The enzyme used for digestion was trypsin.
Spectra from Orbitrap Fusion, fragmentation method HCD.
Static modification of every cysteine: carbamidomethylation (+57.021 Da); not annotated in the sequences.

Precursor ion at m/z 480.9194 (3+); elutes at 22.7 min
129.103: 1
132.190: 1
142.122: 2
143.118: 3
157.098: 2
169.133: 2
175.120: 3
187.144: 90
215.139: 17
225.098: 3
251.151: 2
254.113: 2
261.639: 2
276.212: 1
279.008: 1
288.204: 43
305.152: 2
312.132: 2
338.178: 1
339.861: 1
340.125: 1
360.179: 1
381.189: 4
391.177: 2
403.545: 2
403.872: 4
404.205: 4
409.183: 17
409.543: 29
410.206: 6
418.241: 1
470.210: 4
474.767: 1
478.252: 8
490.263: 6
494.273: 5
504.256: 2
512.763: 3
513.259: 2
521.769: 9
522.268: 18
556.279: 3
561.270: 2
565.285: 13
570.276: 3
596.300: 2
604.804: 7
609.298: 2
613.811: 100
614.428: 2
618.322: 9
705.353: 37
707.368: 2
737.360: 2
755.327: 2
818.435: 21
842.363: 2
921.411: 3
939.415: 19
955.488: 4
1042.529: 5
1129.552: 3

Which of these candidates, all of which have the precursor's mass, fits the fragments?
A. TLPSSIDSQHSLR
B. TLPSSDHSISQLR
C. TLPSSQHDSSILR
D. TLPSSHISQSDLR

D.

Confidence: 99%
Peaks accounted for: 613.811 -> y11++, 187.144 -> a2, 288.204 -> y2, 705.353 -> y6, 409.543 -> y11+++, 818.435 -> y7, 522.268 -> int PSSHI, 409.183 -> int PSSH, 215.139 -> b2, 565.285 -> y10++, 521.769 -> y9++, 618.322 -> y5, 478.252 -> y8++, 604.804 -> y11-H2O++, 490.263 -> y4, 1042.529 -> y9, 955.488 -> y8, 1129.552 -> y10, 225.098 -> int SH, 175.120 -> y1, 512.763 -> y9-H2O++, 556.279 -> y10-H2O++, 609.298 -> int PSSHIS, 251.151 -> int HI, 513.259 -> y9-NH3++, 312.132 -> int SSH